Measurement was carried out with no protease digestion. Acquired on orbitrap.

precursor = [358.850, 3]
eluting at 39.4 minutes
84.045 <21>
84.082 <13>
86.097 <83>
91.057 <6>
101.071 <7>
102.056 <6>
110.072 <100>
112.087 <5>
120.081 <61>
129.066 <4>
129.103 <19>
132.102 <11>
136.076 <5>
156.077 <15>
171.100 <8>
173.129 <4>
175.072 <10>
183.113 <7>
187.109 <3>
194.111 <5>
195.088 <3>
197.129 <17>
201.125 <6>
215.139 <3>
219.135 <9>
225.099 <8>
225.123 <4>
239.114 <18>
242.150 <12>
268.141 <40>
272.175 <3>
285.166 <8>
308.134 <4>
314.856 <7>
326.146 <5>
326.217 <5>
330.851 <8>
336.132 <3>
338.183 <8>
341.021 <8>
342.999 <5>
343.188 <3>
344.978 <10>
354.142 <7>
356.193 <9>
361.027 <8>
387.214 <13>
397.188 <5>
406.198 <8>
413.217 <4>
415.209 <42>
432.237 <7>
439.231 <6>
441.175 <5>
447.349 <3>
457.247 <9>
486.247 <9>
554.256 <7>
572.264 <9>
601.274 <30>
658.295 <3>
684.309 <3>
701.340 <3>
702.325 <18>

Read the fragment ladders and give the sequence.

Precursor m/z 358.850 at 3+ works out to 1073.528 Da neutral mass.

y ions, from the C-terminus, starting at water plus a proton (19.018):
y1 132.102: +113.084 = L/I
y2 219.135: +87.033 = S
y3 356.193: +137.058 = H
y4 457.247: +101.054 = T
y5 572.264: +115.017 = D
End of the y ladder to MH+: 502.27 = an unassigned stretch

Reading from the N-terminal end, the b series starts at a proton (1.007):
b2 285.166: +284.159 = a mass that would fit Q + R
b3 432.237: +147.071 = F

b 432.237 plus y 572.264 differs from the neutral mass plus two protons by 71.04 = A

Together the steps give <284.159>FADTHSL, with each open stretch written as its mass. L stands for leucine or isoleucine, which have the same mass.

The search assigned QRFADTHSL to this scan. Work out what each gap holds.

QR accounts for the 284.159 gap (calc. 284.160).
Its calculated mass is 1073.525 Da, and the precursor gives 1073.528.

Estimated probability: 99%
What each peak is:
| m/z | ion |
|---|---|
| 84.05 | Imm-Q-NH3 |
| 86.10 | Imm-L/I |
| 101.07 | a1 |
| 110.07 | Imm-H |
| 112.09 | Imm-R-NH3 |
| 120.08 | Imm-F |
| 132.10 | y1 |
| 201.13 | y2-H2O |
| 219.14 | y2 |
| 225.10 | HS internal |
| 239.11 | TH internal |
| 268.14 | b2-NH3 |
| 285.17 | b2 |
| 308.13 | THS-H2O internal |
| 326.15 | THS internal |
| 336.13 | DTH-H2O internal |
| 338.18 | y3-H2O |
| 354.14 | DTH internal |
| 356.19 | y3 |
| 415.21 | b3-NH3 |
| 432.24 | b3 |
| 439.23 | y4-H2O |
| 441.18 | DTHS internal |
| 457.25 | y4 |
| 486.25 | b4-NH3 |
| 554.26 | y5-H2O |
| 572.26 | y5 |
| 601.27 | b5-NH3 |
| 701.34 | b6-H2O |
| 702.33 | b6-NH3 |